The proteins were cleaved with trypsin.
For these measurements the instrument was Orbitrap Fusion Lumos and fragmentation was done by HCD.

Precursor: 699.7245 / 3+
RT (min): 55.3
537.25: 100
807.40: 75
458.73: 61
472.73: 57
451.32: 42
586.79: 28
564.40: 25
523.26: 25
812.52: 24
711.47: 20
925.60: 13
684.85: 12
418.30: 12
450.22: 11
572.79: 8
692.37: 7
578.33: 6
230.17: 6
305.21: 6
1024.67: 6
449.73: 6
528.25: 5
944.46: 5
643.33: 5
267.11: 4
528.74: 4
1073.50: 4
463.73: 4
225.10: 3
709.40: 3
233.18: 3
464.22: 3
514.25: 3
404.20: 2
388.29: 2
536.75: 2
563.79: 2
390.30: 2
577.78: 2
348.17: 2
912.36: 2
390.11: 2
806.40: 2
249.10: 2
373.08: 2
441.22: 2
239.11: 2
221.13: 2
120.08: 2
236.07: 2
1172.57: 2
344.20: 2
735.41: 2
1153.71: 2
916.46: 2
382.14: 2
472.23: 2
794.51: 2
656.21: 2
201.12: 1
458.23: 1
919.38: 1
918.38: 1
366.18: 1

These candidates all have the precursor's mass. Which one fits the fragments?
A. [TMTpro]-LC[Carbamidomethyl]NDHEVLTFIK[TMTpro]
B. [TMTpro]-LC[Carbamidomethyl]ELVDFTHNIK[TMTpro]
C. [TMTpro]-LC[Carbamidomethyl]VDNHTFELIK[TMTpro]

A = [TMTpro]-LC[Carbamidomethyl]NDHEVLTFIK[TMTpro]. b and y ions matched: 18 for A, 4 for B and 5 for C.

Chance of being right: 0.99
Fragment assignments:
m/z 120.08: imm F
m/z 239.11: int HE-28
m/z 249.10: int HE-18
m/z 267.11: int HE
m/z 305.21: tag ion
m/z 348.17: int HEV-18
m/z 366.18: int HEV
m/z 382.14: int DHE
m/z 390.11: int C[Carbamidomethyl]ND
m/z 390.30: a1
m/z 418.30: b1
m/z 451.32: y1
m/z 463.73: b5-18^2+
m/z 464.22: b5-17^2+
m/z 472.73: b5^2+
m/z 528.25: b6-18^2+
m/z 528.74: b6-17^2+
m/z 537.25: b6^2+
m/z 564.40: y2
m/z 577.78: b7-18^2+
m/z 578.33: b2
m/z 586.79: b7^2+
m/z 643.33: b8^2+
m/z 684.85: b9-18^2+
m/z 692.37: b3
m/z 711.47: y3
m/z 794.51: y4-18
m/z 807.40: b4
m/z 812.52: y4
m/z 916.46: a5
m/z 925.60: y5
m/z 944.46: b5
m/z 1024.67: y6
m/z 1073.50: b6
m/z 1153.71: y7
m/z 1172.57: b7